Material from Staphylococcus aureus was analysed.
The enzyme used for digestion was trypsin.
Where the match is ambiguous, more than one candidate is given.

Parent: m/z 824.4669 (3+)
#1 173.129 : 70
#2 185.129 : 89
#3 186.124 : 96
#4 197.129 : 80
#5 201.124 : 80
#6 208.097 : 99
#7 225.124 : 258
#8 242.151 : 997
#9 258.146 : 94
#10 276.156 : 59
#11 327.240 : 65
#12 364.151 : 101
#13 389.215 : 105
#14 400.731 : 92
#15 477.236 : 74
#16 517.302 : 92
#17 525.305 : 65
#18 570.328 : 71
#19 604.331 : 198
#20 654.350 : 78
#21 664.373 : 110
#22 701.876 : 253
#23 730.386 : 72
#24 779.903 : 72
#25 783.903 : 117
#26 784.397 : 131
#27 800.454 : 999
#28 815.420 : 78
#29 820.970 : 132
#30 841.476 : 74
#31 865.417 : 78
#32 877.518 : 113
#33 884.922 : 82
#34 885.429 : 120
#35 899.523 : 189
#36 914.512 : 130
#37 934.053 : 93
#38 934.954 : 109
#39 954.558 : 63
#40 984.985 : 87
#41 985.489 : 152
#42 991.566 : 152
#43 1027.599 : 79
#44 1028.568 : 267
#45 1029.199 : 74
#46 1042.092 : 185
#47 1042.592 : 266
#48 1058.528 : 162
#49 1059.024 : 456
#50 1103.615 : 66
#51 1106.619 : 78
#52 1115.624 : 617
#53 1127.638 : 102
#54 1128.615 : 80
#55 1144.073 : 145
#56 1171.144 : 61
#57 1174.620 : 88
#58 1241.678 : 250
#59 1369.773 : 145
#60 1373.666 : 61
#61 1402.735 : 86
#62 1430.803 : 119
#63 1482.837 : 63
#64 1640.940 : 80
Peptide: LQFTDILGTIKNVEVPVSQLEK
How sure: 99%
Theoretical neutral mass: 2470.3683 Da | Precursor error: +4.3 ppm | Cleavages seen: 16 of 21 | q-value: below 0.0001 | Order taken from the database: L1-Q2, G8-I10, P16-V17, E21-K22
Explained peaks:
#1 173.129 : 70 (?)
#2 185.129 : 89 (?)
#3 186.124 : 96 (?)
#4 197.129 : 80 (int(VP))
#5 201.124 : 80 (?)
#6 208.097 : 99 (?)
#7 225.124 : 258 (b2-17)
#8 242.151 : 997 (b2)
#9 258.146 : 94 (y2-18)
#10 276.156 : 59 (y2)
#11 327.240 : 65 (?)
#12 364.151 : 101 (int(FTD))
#13 389.215 : 105 (b3)
#14 400.731 : 92 (y7^2+)
#15 477.236 : 74 (int(FTDI))
#16 517.302 : 92 (y4)
#17 525.305 : 65 (int(PVSQL))
#18 570.328 : 71 (?)
#19 604.331 : 198 (y5)
#20 654.350 : 78 (int(PVSQLE))
#21 664.373 : 110 (b12-17^2+)
#22 701.876 : 253 (?)
#23 730.386 : 72 (?)
#24 779.903 : 72 (?)
#25 783.903 : 117 (?)
#26 784.397 : 131 (?)
#27 800.454 : 999 (y7)
#28 815.420 : 78 (?)
#29 820.970 : 132 (y15^2+)
#30 841.476 : 74 (?)
#31 865.417 : 78 (?)
#32 877.518 : 113 (y16^2+)
#33 884.922 : 82 (?)
#34 885.429 : 120 (?)
#35 899.523 : 189 (y8)
#36 914.512 : 130 (?)
#37 934.053 : 93 (y17^2+)
#38 934.954 : 109 (?)
#39 954.558 : 63 (?)
#40 984.985 : 87 (?)
#41 985.489 : 152 (?)
#42 991.566 : 152 (y18^2+)
#43 1027.599 : 79 (?)
#44 1028.568 : 267 (y9)
#45 1029.199 : 74 (?)
#46 1042.092 : 185 (b19^2+)
#47 1042.592 : 266 (b19^2+ iso1)
#48 1058.528 : 162 (?)
#49 1059.024 : 456 (?)
#50 1103.615 : 66 (?)
#51 1106.619 : 78 (y20-18^2+)
#52 1115.624 : 617 (y20^2+)
#53 1127.638 : 102 (y10)
#54 1128.615 : 80 (?)
#55 1144.073 : 145 (?)
#56 1171.144 : 61 (y21-17^2+)
#57 1174.620 : 88 (?)
#58 1241.678 : 250 (y11)
#59 1369.773 : 145 (y12)
#60 1373.666 : 61 (?)
#61 1402.735 : 86 (?)
#62 1430.803 : 119 (?)
#63 1482.837 : 63 (?)
#64 1640.940 : 80 (y15)